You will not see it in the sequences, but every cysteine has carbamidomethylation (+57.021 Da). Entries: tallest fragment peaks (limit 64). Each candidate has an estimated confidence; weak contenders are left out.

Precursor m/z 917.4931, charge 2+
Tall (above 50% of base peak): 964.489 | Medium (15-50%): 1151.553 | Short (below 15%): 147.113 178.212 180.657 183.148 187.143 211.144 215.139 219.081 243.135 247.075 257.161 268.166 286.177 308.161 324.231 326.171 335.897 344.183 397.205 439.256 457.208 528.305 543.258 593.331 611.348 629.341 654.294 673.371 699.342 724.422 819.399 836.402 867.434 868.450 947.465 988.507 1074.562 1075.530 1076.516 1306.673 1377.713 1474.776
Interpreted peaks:
y1 147.113
y5 699.342
y7 867.434
y8 964.489
y11 1306.673
y12 1377.713
b2 243.135
b3 344.183
b5 528.305
b6 629.341
y2-H2O 257.161
y8-NH3 947.465
y9-NH3 1075.530
b3-H2O 326.171
b4-H2O 439.256
b6-H2O 611.348
b7-H2O 724.422
a2 215.139
TLA-H2O internal 268.166
TLA internal 286.177
PPANY internal 543.258
Sequence: ELTLATLQPPANYFQK, 99%
Elemental formula: C85H132N20O25
Error: +2.4 ppm
Bonds covered: 9 of 15
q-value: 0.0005
Protein match: Small ribosomal subunit protein mS31 (LOC113501796, A0A7E5WDV3)
Position in protein: 243-258
Taxon: Trichoplusia ni
Stretches of unproven order: E1-L2, L7-Q8, P10-A11, N12-Q15

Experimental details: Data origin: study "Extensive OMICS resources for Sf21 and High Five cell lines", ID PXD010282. Organisms in this study: Spodoptera frugiperda and Trichoplusia ni. Protein cleavage by trypsin. Charge deconvolution was applied to those fragments whose charge was readable.